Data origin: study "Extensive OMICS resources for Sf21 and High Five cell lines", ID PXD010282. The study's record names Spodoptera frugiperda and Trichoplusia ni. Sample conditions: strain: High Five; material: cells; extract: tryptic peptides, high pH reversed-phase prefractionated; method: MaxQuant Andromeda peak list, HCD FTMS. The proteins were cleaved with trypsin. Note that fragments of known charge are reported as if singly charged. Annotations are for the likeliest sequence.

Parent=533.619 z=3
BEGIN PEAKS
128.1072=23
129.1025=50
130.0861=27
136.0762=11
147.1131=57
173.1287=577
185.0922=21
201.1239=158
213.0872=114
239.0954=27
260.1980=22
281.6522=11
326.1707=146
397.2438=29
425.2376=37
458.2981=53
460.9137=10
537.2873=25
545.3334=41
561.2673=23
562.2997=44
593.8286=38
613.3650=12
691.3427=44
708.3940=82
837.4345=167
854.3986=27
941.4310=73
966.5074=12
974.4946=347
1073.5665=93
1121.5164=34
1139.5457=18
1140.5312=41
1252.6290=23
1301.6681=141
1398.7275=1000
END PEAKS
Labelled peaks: 147.11 (y1 +K) | 260.20 (y2 +L) | 458.30 (y4 +PT) | 545.33 (y5 +S) | 708.39 (y6 +Y) | 837.43 (y7 +E) | 974.49 (y8 +H) | 1073.57 (y9 +V) | 537.29 (y9²⁺) | 593.83 (y10²⁺ +I) | 1301.67 (y11 +D) | 1398.73 (y12 +P) | 201.12 (b2 +TV) | 129.10 (y1-H2O) | 130.09 (y1-NH3) | 173.13 (a2) | 185.09 (internal SP) | 213.09 (internal PD) | 326.17 (internal PDI) | 425.24 (internal VPDI) | 562.30 (internal PDIVH) | 691.34 (internal PDIVHE) | 136.08 (imm. Y)
Candidate: TVPDIVHEYSPTLK 99%
PTMs: none
Matched intensity: 90%
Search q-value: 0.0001
Precursor neutral mass: 1597.835 Da
Residues the ladder does not order: T1-V2, P11-T12